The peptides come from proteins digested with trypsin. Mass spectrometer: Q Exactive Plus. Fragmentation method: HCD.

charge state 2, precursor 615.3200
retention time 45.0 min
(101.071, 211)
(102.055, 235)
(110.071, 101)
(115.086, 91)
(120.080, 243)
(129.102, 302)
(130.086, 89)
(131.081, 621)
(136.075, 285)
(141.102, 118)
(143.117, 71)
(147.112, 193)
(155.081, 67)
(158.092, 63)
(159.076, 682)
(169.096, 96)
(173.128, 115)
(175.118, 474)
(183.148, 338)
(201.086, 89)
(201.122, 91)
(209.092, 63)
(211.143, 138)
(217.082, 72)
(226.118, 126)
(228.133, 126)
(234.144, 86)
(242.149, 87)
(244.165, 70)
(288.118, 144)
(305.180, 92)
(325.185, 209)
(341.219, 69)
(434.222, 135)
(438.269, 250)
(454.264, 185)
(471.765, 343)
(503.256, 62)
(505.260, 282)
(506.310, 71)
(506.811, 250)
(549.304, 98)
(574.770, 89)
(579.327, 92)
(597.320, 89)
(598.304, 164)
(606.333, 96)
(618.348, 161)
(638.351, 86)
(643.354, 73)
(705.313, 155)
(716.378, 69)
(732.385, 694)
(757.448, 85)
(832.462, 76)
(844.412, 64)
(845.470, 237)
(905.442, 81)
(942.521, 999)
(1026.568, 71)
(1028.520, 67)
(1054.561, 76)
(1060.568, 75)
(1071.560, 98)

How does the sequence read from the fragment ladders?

The 2+ precursor ion, m/z 615.3200, has neutral mass 1228.625 Da.

The y series goes from the C-terminus, and its starting value is water plus a proton (19.018):
y1 147.112: +128.094 = K
y2 234.144: +87.032 = S
y3 305.180: +71.036 = A
y4 434.222: +129.042 = E
y5 505.260: +71.038 = A
y6 618.348: +113.088 = L/I
y7 732.385: +114.037 = N
y8 845.470: +113.085 = L/I
y9 942.521: +97.051 = P
y10 1071.560: +129.039 = E
Between the last y ion and the whole peptide (MH+): 158.07 = a gap consistent with A + S, or G + T

We read the b series from the N-terminus, starting from a proton (1.007):
b2 159.076: +158.069 = a gap consistent with A + S, or G + T
b3 288.118: +129.042 = E

So far the sequence reads <gap 158.069>EPLNLAEASK, with masses in place of the unread parts. Read L as L or I.

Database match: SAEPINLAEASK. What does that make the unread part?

SA weighs 158.069, for the gap of 158.069.
Peptide mass: 1228.630 Da (calculated).

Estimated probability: 0.99
Fragment matches:
ion	m/z
y1	147.112
y2	234.144
y3	305.180
y4	434.222
y5	505.260
y6	618.348
y7	732.385
y8	845.470
y9	942.521
y9++	471.765
y10	1071.560
b2	159.076
b3	288.118
y1-H2O	129.102
y1-NH3	130.086
a2	131.081
int. PI-CO	183.148
int. AE	201.086
int. PI	211.143
int. IN	228.133
int. PIN	325.185
int. INL	341.219
int. PINL	438.269
int. PINLAE	638.351
Imm-E	102.055